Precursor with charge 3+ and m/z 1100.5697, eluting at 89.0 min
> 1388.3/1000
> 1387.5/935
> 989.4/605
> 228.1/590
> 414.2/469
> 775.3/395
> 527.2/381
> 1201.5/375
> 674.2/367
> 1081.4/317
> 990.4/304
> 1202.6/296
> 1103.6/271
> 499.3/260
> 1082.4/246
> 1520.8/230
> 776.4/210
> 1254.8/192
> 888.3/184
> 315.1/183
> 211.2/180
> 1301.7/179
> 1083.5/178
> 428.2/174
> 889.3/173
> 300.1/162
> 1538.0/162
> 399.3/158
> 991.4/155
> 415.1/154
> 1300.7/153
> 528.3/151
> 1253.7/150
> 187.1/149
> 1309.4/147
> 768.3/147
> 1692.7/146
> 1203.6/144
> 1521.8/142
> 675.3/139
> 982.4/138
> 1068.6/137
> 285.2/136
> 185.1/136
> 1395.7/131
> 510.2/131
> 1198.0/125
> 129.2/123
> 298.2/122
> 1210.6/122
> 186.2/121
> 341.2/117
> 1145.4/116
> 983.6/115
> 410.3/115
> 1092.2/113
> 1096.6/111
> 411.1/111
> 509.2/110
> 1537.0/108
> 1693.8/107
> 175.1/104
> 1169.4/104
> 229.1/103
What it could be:
1. VQGEIPENADLKTLVGN[+0.9840]GYVVITITPSEGER [0.60]
2. other [0.40]
Fragment annotation:
> 1388.3/1000 "unassigned"
> 1387.5/935 "y26++"
> 989.4/605 "y9"
> 228.1/590 "b2"
> 414.2/469 "b4"
> 775.3/395 "y7"
> 527.2/381 "b5"
> 1201.5/375 "y11"
> 674.2/367 "y6"
> 1081.4/317 "unassigned"
> 990.4/304 "y9 isotope"
> 1202.6/296 "y11 isotope"
> 1103.6/271 "unassigned"
> 499.3/260 "a5"
> 1082.4/246 "unassigned"
> 1520.8/230 "y14"
> 776.4/210 "y7 isotope"
> 1254.8/192 "unassigned"
> 888.3/184 "y8"
> 315.1/183 "unassigned"
> 211.2/180 "unassigned"
> 1301.7/179 "unassigned"
> 1083.5/178 "unassigned"
> 428.2/174 "unassigned"
> 889.3/173 "unassigned"
> 300.1/162 "unassigned"
> 1538.0/162 "unassigned"
> 399.3/158 "unassigned"
> 991.4/155 "unassigned"
> 415.1/154 "b4 isotope"
> 1300.7/153 "y12"
> 528.3/151 "b5 isotope"
> 1253.7/150 "unassigned"
> 187.1/149 "unassigned"
> 1309.4/147 "unassigned"
> 768.3/147 "unassigned"
> 1692.7/146 "y16"
> 1203.6/144 "unassigned"
> 1521.8/142 "y14 isotope"
> 675.3/139 "y6 isotope"
> 982.4/138 "unassigned"
> 1068.6/137 "unassigned"
> 285.2/136 "b3"
> 185.1/136 "unassigned"
> 1395.7/131 "b13"
> 510.2/131 "b5-NH3"
> 1198.0/125 "b23-NH3++ or b23-H2O++"
> 129.2/123 "unassigned"
> 298.2/122 "unassigned"
> 1210.6/122 "unassigned"
> 186.2/121 "unassigned"
> 341.2/117 "unassigned"
> 1145.4/116 "unassigned"
> 983.6/115 "unassigned"
> 410.3/115 "unassigned"
> 1092.2/113 "unassigned"
> 1096.6/111 "unassigned"
> 411.1/111 "unassigned"
> 509.2/110 "b5-H2O"
> 1537.0/108 "y29++"
> 1693.8/107 "y16 isotope"
> 175.1/104 "y1"
> 1169.4/104 "unassigned"
> 229.1/103 "unassigned"

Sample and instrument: The digesting enzyme was trypsin. The spectra come from Orbitrap Fusion, and fragmentation was by HCD. Fragments were measured at unit resolution, so match them within 0.5 m/z.